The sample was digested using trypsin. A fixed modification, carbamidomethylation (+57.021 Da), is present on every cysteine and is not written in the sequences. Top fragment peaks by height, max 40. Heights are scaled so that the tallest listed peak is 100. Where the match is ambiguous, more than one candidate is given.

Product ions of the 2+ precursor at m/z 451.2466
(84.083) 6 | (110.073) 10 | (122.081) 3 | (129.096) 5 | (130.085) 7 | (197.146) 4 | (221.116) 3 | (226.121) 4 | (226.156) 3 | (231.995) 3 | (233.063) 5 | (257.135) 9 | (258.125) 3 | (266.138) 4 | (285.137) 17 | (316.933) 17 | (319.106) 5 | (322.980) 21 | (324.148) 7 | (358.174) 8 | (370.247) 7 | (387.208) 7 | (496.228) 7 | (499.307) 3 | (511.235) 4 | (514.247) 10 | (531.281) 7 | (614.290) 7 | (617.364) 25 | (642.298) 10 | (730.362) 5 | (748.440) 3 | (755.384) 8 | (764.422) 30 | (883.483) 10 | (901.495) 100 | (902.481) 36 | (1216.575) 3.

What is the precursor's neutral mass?
900.479 Da = 2 × (m/z − 1.00728).

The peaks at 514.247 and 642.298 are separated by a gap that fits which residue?
Here the gap is 128.051, a match for glutamine (Q) with its residue mass of 128.059.

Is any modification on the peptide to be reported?
None to report.

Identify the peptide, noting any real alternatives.
HFTQQLK [near certain, 98%]

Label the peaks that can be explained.
immonium H at 110.073, y1-17 at 130.085, a2 at 257.135, b2 at 285.137, internal TQQ at 358.174, y3-18 at 370.247, b4-18 at 496.228, b4 at 514.247, y5 at 617.364, b5 at 642.298, b6 at 755.384, y6 at 764.422, prec at 901.495

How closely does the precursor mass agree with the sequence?
Theoretical m/z = 451.2482, thus error = -3.4 ppm.

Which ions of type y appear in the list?
y5 and y6.

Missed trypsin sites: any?
No missed cleavages.